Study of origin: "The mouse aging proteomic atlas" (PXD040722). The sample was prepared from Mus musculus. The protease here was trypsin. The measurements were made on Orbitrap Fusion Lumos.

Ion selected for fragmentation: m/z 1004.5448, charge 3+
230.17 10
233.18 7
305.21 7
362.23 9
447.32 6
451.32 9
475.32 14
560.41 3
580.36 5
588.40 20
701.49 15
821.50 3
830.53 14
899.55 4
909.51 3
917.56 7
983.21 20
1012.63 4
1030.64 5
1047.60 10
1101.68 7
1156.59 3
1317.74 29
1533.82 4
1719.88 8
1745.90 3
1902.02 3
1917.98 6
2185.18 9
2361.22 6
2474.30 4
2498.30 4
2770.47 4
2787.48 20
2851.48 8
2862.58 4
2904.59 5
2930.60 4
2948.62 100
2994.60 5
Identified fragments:
y8	1317.74
b3	588.40
p-CH4SO+++	983.21
b4	701.49
b5	830.53
b2	475.32
y6	1047.60
y1	451.32
b1	362.23
b6	917.56
b8	1101.68
cleaved tag	305.21
a2	447.32
y14-CH4SO	1917.98
b7	1030.64
y2	580.36
b7-H2O	1012.63
y10	1533.82
b6-H2O	899.55
y4	821.50
a3	560.41
y12-CH4SO	1745.90
Assignment: [+304.2071]-GLLIESLATM[+15.9949]ETDNRPELQEK[+304.2071] (prob. 0.99)
Modified residues: a TMTpro tag on the N-terminus, oxidation on M10 and a TMTpro tag on K21
Elemental formula: C117[13C]14H221N29[15N]4O44S
Mass error: -0.5 ppm
Bonds covered: 14 of 20
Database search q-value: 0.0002
Source protein: Proteasome adapter and scaffold protein ECM29 (Ecpas, Q6PDI5)
Protein positions: 1808-1828
Species: Mus musculus
Neutral mass: 3010.613 Da
Order not fixed by the main ion series: T9-E11, T12-D13, N14-R15, P16-E17, L18-Q19